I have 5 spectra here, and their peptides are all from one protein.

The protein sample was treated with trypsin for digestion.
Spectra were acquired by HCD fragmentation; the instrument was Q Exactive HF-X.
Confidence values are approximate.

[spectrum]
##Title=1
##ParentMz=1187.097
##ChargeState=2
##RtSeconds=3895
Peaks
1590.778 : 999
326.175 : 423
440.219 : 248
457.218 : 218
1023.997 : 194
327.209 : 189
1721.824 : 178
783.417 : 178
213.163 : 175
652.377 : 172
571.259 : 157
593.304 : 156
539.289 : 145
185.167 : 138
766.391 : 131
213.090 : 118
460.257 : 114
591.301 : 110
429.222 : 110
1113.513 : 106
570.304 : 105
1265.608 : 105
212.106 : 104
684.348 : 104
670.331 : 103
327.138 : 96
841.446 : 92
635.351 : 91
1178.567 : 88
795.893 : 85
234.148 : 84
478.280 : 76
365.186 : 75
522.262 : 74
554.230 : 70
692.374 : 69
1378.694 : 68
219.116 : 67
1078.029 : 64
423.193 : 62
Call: IVNPDLMPDLSDEELVDLMSK
Estimated confidence: confident, 99%
Fragment ions: 185.17: a2 | 212.11: int NP | 213.09: int PD | 213.16: b2 | 234.15: y2 | 326.18: int PDL | 327.21: b3 | 365.19: y3 | 440.22: int NPDL | 457.22: int PDLM | 478.28: y4 | 522.26: b5-17 | 539.29: b5 | 593.30: y5 | 635.35: b6-17 | 652.38: b6 | 692.37: y6 | 766.39: b7-17 | 783.42: b7 | 795.89: y14(2+) | 1024.00: y18(2+) | 1178.57: y10 | 1265.61: y11 | 1378.69: y12 | 1590.78: y14 | 1721.82: y15

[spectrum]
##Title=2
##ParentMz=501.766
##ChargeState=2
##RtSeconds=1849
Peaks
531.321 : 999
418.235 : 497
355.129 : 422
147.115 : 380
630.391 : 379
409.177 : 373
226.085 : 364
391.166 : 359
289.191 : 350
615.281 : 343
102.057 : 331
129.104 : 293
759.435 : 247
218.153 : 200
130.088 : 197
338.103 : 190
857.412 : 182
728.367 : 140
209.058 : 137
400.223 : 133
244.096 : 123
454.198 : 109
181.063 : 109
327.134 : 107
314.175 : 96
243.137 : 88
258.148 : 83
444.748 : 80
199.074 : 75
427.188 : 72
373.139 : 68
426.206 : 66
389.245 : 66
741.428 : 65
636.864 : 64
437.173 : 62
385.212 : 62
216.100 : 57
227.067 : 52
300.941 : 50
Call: ENEVIEAAK
Estimated confidence: confident, 99%
Fragment ions: 102.06: a1 | 129.10: y1-18 | 130.09: y1-17 | 147.12: y1 | 216.10: a2 | 218.15: y2 | 226.09: b2-18 | 227.07: b2-17 | 243.14: int IE | 244.10: b2 | 289.19: y3 | 314.18: int IEA | 355.13: b3-18 | 373.14: b3 | 385.21: int IEAA | 400.22: y4-18 | 418.24: y4 | 454.20: b4-18 | 531.32: y5 | 630.39: y6 | 741.43: y7-18 | 759.44: y7

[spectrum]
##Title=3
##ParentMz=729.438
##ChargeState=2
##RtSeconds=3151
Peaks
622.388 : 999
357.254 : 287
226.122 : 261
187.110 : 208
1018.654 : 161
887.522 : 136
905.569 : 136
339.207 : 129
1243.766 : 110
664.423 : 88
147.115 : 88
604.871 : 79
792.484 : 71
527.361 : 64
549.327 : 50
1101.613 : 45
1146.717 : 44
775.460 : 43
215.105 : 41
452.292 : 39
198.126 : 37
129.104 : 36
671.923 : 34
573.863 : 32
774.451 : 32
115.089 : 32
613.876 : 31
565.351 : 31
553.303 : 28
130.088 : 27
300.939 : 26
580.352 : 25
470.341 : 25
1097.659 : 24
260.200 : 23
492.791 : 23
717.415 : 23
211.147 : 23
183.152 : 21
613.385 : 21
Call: DVPQLIQHGLPLK
Estimated confidence: confident, 99%
Fragment ions: 129.10: y1-18 | 130.09: y1-17 | 147.12: y1 | 183.15: int LP-28 | 187.11: a2 | 198.13: int PQ-28 | 211.15: int LP | 215.11: b2 | 226.12: int PQ | 260.20: y2 | 339.21: int PQL | 357.25: y3 | 452.29: int PQLI | 470.34: y4 | 527.36: y5 | 553.30: b5 | 565.35: y10-17(2+) | 573.86: y10(2+) | 580.35: int PQLIQ | 613.88: y11-17(2+) | 622.39: y11(2+) | 664.42: y6 | 671.92: y12(2+) | 717.42: int PQLIQH | 775.46: y7-17 | 792.48: y7 | 905.57: y8 | 1018.65: y9 | 1101.61: b10 | 1146.72: y10 | 1243.77: y11

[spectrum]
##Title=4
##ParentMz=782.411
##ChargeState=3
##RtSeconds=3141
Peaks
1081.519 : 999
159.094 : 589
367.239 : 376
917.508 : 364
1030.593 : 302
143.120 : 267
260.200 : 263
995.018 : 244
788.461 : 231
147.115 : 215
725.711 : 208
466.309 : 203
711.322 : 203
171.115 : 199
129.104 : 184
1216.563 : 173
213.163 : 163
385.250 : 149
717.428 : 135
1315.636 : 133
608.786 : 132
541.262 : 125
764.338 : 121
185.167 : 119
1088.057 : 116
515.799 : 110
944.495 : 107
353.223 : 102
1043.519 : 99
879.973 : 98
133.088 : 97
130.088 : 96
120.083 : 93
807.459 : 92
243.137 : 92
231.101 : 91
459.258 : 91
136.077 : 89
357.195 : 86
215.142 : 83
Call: GLWTEEKENEVIEAAKEEIK
Estimated confidence: confident, 99%
Fragment ions: 129.10: y1-18 | 130.09: y1-17 | 143.12: a2 | 147.12: y1 | 159.09: imm(W) | 171.12: b2 | 185.17: int VI-28 | 213.16: int VI | 215.14: int IE-28 | 231.10: int TE | 243.14: int IE | 260.20: y2 | 357.20: b3 | 459.26: y8(2+) | 515.80: y9(2+) | 608.79: b10(2+) | 717.43: y6 | 725.71: y18(3+) | 788.46: y7 | 879.97: y15(2+) | 917.51: y8 | 944.50: y16(2+) | 995.02: y17(2+) | 1030.59: y9 | 1043.52: b18(2+) | 1088.06: y18(2+) | 1216.56: b10 | 1315.64: b11

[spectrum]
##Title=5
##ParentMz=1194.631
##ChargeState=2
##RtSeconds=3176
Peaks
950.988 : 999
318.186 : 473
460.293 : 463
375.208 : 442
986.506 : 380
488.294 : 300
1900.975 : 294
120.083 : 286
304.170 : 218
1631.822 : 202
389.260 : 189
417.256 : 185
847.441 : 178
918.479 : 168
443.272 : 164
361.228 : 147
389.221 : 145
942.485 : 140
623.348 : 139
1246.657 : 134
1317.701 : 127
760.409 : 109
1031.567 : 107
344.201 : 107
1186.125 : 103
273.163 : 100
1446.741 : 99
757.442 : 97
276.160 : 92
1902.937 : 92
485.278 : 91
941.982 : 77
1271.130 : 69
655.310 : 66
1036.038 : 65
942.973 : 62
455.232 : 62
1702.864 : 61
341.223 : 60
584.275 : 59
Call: LGFVAPTAGQEASQLASHYAIEK
Estimated confidence: confident, 99%
Fragment ions: 120.08: imm(F) | 276.16: y2 | 304.17: int GFV | 318.19: b3 | 375.21: int GFVA | 389.26: a4 | 417.26: b4 | 455.23: int PTAGQ | 488.29: b5 | 584.28: int PTAGQE | 623.35: y5 | 757.44: b8 | 760.41: y6 | 847.44: y7 | 918.48: y8 | 941.98: y18-18(2+) | 942.49: y18-18(2+) isotope | 950.99: y18(2+) | 986.51: y19(2+) | 1031.57: y9 | 1036.04: y20(2+) | 1186.13: p-17(2+) | 1246.66: y11 | 1317.70: y12 | 1446.74: y13 | 1631.82: y15 | 1702.86: y16 | 1900.98: y18

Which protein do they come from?
Pyruvate dehydrogenase E1 component subunit alpha (pdhA, A0A2R8A0V9, Carnobacterium divergens).

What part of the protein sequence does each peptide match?
IVNPDLMPDLSDEELVDLMSK (34-54), LGFVAPTAGQEASQLASHYAIEK (74-96), DVPQLIQHGLPLK (106-118), GLWTEEKENEVIEAAKEEIK (309-328), ENEVIEAAK (316-324).

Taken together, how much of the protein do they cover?
21% of the protein: 77 of 370 residues.